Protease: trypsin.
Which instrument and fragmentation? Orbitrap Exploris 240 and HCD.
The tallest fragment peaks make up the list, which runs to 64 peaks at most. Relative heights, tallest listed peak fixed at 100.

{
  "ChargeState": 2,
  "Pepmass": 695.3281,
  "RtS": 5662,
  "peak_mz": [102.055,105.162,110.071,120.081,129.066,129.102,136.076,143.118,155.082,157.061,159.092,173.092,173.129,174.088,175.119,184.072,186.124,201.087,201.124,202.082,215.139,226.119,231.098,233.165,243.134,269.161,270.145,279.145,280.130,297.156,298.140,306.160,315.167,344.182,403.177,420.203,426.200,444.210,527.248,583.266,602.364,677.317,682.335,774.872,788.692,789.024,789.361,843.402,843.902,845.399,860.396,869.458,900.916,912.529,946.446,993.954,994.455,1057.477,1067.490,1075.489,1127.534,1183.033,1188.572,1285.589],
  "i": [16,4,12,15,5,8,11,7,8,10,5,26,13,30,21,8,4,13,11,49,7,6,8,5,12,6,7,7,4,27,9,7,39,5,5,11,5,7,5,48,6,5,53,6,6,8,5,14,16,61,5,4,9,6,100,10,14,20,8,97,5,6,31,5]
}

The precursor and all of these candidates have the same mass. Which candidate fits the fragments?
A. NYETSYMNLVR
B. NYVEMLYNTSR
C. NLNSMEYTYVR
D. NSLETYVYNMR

Result: D, NSLETYVYNMR. Matched b and y ions: 1 for A, 1 for B, 1 for C and 12 for D.

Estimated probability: 0.99
Assignments: 102.055 = immonium E | 136.076 = immonium Y | 173.129 = int SL-28 | 174.088 = a2 | 175.119 = y1 | 184.072 = b2-18 | 201.124 = int SL | 202.082 = b2 | 215.139 = int LE-28 | 231.098 = int ET | 243.134 = int LE | 297.156 = b3-18 | 298.140 = b3-17 | 306.160 = y2 | 315.167 = b3 | 344.182 = int LET | 403.177 = y3-17 | 420.203 = y3 | 426.200 = b4-18 | 444.210 = b4 | 527.248 = b5-18 | 583.266 = y4 | 682.335 = y5 | 845.399 = y6 | 946.446 = y7 | 1057.477 = y8-18 | 1075.489 = y8 | 1188.572 = y9